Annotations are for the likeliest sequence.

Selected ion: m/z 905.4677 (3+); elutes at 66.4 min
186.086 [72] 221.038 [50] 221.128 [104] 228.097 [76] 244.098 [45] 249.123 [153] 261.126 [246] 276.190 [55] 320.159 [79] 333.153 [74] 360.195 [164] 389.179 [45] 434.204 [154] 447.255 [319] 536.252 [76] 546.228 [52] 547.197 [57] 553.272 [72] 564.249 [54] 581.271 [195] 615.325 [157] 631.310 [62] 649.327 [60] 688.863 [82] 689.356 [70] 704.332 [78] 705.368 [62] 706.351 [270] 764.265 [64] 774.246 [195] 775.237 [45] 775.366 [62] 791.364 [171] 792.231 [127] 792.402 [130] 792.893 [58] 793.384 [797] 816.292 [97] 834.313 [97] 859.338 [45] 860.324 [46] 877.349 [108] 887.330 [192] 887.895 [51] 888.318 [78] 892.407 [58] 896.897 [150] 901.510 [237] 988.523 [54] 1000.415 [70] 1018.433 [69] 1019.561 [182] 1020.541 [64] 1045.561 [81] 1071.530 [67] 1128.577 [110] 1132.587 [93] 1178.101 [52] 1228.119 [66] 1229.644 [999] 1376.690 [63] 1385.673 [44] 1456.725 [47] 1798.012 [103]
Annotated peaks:
y10: 1071.530
y13 +VNT: 1385.673
y14 +A: 1456.725
y22++: 1128.577
y23++ +V: 1178.101
b2 +IM[+15.9949]: 261.126
b3 +V: 360.195
Suggested sequence: IM[+15.9949]VVGSTINDVLAVNTPKDAAQQDAK (weak)
Precursor neutral mass: 2713.381 Da

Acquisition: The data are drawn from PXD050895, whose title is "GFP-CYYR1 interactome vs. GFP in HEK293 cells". The material is from Homo sapiens. Sample conditions: strain: HEK293; material: cell lysate; extract: GFP-Trap affinity pull-down. Proteolytic enzyme: trypsin. For these measurements the instrument was Q Exactive HF-X and fragmentation was done by HCD.